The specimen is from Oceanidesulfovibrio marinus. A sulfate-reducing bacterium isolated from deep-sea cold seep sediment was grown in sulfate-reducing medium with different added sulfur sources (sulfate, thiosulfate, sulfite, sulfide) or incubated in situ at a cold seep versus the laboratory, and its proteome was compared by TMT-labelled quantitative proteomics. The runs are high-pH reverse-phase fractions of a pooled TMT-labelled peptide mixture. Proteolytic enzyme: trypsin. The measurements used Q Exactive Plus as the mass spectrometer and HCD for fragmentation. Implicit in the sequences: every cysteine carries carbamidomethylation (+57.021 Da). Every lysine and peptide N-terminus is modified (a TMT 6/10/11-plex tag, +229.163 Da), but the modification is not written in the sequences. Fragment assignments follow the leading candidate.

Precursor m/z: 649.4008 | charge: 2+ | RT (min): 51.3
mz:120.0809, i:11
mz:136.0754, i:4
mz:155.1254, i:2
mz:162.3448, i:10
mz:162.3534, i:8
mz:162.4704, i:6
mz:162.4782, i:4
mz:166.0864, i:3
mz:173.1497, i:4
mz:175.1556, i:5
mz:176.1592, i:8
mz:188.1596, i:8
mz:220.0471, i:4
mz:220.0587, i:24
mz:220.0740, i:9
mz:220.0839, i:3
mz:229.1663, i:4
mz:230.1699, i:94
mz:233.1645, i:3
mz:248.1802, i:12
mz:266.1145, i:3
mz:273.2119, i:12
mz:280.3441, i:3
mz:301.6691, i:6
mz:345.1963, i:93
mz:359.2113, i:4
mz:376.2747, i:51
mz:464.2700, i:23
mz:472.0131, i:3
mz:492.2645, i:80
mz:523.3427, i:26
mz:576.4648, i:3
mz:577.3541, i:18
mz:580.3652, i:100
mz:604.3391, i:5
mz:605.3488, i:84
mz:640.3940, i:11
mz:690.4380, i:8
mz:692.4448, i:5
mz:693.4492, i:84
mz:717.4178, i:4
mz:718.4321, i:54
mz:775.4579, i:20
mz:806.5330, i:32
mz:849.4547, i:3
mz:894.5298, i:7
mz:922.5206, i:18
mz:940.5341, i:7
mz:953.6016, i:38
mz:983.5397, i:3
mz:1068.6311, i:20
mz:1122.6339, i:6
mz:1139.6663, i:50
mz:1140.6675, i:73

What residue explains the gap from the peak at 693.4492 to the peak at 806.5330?
The separation is 113.0838, consistent with leucine or isoleucine (L/I) at residue mass 113.0841.

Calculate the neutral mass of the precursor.
1296.787 Da [(m/z − 1.00728) × 2].

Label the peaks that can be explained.
376.2747 (y1 +K), 523.3427 (y2 +F), 580.3652 (y3 +G), 693.4492 (y4 +L), 806.5330 (y5 +I), 953.6016 (y6 +F), 345.1963 (b1 +D), 492.2645 (b2 +F), 605.3488 (b3 +I), 718.4321 (b4 +L), 775.4579 (b5 +G), 922.5206 (b6 +F), 464.2700 (a2), 577.3541 (a3), 690.4380 (a4), 894.5298 (a6), 640.3940 (prec-H2O++), 120.0809 (immonium F), 230.1699 (intact tag)

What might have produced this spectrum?
DFILGFK
Confidence: 99%
Competing matches: -

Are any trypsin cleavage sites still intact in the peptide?
No missed sites.